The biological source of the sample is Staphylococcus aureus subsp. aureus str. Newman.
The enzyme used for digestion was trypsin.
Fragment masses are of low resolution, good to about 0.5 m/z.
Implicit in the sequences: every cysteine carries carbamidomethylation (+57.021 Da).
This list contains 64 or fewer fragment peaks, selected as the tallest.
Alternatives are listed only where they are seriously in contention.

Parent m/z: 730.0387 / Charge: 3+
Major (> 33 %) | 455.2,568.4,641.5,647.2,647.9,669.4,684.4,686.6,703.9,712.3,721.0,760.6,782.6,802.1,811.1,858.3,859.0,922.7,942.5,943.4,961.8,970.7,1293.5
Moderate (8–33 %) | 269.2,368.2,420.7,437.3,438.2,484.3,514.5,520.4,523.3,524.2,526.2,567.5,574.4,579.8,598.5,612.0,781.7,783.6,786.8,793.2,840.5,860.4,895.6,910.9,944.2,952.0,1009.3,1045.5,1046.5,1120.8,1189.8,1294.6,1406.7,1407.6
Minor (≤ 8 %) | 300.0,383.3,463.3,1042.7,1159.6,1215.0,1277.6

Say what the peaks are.
269.2: y2 +NK(+8.01); 368.2: y3 +V; 455.2: y4 +S; 568.4: y5 +L; 669.4: y6 +T; 782.6: y7 +L; 895.6: y8 +I; 970.7: y17 2+; 612.0: b10 2+; 1293.5: b11 +A; 647.2: b11 2+; 1406.7: b12 +I; 703.9: b12 2+; 760.6: b13 2+ +L; 811.1: b14 2+ +T; 910.9: b16 2+ +LS; 437.3: y4-H2O; 438.2: y4-NH3; 802.1: b14-H2O 2+; 783.6: y7 iso1; 1294.6: b11 iso1; 1407.6: b12 iso1

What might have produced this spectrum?
TFPNNEEEFNAILTLSVNK(+8.01) [high, 99%]